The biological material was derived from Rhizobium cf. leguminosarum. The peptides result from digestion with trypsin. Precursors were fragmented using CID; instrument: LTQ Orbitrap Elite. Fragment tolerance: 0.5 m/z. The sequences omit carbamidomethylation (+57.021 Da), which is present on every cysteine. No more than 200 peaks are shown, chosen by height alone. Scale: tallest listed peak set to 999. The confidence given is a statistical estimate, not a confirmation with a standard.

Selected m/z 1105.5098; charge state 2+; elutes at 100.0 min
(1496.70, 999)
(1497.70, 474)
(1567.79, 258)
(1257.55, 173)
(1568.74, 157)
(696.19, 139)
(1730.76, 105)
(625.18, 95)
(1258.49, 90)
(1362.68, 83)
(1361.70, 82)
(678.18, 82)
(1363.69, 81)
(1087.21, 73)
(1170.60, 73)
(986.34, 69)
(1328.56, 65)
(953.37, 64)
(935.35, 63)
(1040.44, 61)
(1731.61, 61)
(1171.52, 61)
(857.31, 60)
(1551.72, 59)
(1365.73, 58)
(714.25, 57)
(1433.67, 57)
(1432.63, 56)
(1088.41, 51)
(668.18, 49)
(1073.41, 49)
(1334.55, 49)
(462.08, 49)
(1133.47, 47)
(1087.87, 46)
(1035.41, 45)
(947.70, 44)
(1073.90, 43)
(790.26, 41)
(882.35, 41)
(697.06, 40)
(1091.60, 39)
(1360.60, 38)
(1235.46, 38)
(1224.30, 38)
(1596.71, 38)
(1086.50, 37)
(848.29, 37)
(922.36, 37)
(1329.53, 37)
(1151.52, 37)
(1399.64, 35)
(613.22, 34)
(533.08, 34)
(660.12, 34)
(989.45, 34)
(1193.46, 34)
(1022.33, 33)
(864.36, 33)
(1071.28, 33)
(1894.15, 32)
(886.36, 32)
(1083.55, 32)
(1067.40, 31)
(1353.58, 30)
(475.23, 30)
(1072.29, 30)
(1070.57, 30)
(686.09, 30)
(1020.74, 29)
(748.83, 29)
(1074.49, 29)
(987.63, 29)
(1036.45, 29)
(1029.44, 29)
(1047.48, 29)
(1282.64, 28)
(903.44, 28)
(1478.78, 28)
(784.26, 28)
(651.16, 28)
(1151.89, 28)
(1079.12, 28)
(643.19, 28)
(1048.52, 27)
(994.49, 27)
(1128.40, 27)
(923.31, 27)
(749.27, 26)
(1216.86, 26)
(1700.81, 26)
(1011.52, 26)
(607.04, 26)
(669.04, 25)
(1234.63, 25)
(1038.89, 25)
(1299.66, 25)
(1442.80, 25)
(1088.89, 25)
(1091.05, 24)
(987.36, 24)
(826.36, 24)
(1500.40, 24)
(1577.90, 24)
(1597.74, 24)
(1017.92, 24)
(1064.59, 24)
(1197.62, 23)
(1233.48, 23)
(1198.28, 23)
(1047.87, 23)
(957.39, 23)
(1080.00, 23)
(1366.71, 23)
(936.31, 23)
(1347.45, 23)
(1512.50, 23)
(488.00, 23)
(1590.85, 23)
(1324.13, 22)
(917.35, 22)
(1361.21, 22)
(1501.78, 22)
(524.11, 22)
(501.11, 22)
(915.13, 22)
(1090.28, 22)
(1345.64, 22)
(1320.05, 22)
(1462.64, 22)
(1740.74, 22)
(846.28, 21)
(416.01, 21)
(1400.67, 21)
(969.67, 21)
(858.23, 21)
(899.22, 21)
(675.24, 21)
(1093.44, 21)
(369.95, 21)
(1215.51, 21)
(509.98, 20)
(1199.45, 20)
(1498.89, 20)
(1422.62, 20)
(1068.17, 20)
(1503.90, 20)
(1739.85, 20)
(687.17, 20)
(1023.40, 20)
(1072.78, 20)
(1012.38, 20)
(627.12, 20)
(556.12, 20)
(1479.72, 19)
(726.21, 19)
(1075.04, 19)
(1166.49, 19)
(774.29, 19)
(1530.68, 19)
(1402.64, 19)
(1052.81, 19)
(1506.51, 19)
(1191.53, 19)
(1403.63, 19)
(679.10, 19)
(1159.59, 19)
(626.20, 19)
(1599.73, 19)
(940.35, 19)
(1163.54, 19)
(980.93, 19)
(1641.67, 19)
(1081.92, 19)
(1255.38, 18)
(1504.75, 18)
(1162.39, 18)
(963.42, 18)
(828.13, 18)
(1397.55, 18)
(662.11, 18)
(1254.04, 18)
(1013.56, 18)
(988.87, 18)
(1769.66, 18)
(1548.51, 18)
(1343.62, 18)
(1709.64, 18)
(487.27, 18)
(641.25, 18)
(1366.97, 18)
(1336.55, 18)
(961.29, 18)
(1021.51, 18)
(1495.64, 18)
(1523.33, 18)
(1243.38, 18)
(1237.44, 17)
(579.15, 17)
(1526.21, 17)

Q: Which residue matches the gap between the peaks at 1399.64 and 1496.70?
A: Difference 97.06, in line with proline (P) (residue mass 97.05).

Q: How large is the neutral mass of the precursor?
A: 2209.005 Da, which is the difference m/z − 1.00728 multiplied by 2.

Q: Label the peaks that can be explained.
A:
ion	m/z
b5-H2O	462.08
b6-H2O	625.18
b6-H2O M+1	626.20
b6	643.19
b7-H2O	696.19
b7-H2O M+1	697.06
b7	714.25
y7	857.31
y7 M+1	858.23
b9-H2O	864.36
b9	882.35
b10-H2O	935.35
b10-H2O M+1	936.31
b10	953.37
y8	986.34
y8 M+1	987.36
b11	1040.44
b12-H2O	1093.44
y10	1170.60
y10 M+1	1171.52
y11	1257.55
y11 M+1	1258.49
y12	1328.56
y12 M+1	1329.53
b14	1353.58
y13	1399.64
y13 M+1	1400.67
y14	1496.70
y14 M+1	1497.70
y15	1567.79
y15 M+1	1568.74
y16	1730.76
y16 M+1	1731.61

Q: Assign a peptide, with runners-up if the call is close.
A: TGSAYYAPAASAIEM(ox)AESYLK
Posterior probability: 90%
Next best: none close

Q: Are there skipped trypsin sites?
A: None.